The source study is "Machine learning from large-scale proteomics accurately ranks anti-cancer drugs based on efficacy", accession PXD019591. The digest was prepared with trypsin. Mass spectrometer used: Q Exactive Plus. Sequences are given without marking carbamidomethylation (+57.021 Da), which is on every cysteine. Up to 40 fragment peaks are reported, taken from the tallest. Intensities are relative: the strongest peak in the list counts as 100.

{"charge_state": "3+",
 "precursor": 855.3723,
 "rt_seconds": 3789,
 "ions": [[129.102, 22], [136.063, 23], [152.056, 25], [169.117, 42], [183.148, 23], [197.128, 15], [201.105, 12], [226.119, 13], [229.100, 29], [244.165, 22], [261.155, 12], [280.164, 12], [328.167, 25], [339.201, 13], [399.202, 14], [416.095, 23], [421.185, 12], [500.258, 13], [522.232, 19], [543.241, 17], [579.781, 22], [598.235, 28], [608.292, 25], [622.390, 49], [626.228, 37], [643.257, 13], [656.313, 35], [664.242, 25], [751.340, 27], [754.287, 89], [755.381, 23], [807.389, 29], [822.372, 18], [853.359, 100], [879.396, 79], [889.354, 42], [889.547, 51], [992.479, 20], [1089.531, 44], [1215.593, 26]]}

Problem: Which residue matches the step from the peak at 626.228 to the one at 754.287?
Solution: Gap of 128.059 observed, consistent with residue mass 128.059 for glutamine (Q).

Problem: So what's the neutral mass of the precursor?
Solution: Evaluating 3 × (m/z − 1.00728) gives 2563.095 Da.

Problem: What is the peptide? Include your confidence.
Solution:
1) (-17.03)-QHS(+79.97)PIQVPMVAGS(+79.97)PLGATQTCNK, confident, 99%

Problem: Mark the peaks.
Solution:
261.155,y2 +NK
421.185,y3 +C
522.232,y4 +T
751.340,y6 +TQ
822.372,y7 +A
879.396,y8 +G
992.479,y9 +L
1089.531,y10 +P
416.095,b3 +(-17.03)-QHS(+79.97)
626.228,b5 +PI
754.287,b6 +Q
853.359,b7 +V
129.102,y1-H2O
579.781,y11-H3PO4²⁺
608.292,y12-H3PO4²⁺
807.389,y16-H3PO4²⁺
656.313,b6-H3PO4
755.381,b7-H3PO4
598.235,a5
197.128,int VP
201.105,int PM-CO
229.100,int PM
328.167,int VPM
339.201,int PIQ
399.202,int PMVA

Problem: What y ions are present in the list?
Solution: y2, y3, y4, y6, y7, y8, y9 and y10.